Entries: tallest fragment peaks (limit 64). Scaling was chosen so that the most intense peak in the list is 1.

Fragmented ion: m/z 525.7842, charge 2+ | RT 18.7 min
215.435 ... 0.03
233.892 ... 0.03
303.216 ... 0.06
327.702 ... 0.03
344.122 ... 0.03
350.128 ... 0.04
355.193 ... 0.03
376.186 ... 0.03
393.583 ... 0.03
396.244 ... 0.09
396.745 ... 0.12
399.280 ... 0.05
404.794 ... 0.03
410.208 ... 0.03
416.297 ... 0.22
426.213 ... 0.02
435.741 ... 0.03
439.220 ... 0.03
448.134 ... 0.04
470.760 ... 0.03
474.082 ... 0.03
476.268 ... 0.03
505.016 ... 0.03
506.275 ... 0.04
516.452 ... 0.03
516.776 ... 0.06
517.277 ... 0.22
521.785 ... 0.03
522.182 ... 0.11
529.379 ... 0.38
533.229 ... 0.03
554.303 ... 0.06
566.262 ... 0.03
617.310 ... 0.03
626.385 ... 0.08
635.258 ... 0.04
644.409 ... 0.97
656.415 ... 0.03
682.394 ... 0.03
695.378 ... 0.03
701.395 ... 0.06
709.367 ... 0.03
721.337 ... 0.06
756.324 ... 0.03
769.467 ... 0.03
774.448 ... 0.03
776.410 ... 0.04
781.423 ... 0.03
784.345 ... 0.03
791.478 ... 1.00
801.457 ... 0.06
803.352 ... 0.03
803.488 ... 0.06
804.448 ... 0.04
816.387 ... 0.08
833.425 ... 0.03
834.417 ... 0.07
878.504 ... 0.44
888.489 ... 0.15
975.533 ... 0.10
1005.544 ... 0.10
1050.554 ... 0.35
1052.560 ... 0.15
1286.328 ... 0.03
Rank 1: [+57.0215]-DSFDIIKR, toss-up, 55%; or D[+57.0215]SFDIIKR, long shot, 35%
The fragments leave the site open.
What each peak is for the leading candidate: y_2 at 303.216, FDI internal at 376.186, y_6^2 at 396.244, y_3 at 416.297, precursor-18^2 at 516.776, precursor-17^2 at 517.277, b_4 at 522.182, y_4 at 529.379, b_5 at 635.258, y_5 at 644.409, y_6-17 at 774.448, y_6 at 791.478, y_7 at 878.504, precursor at 1050.554

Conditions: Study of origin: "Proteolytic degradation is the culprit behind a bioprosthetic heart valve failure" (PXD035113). The sample derives from Homo sapiens. For digestion, trypsin was used. Measured on maXis.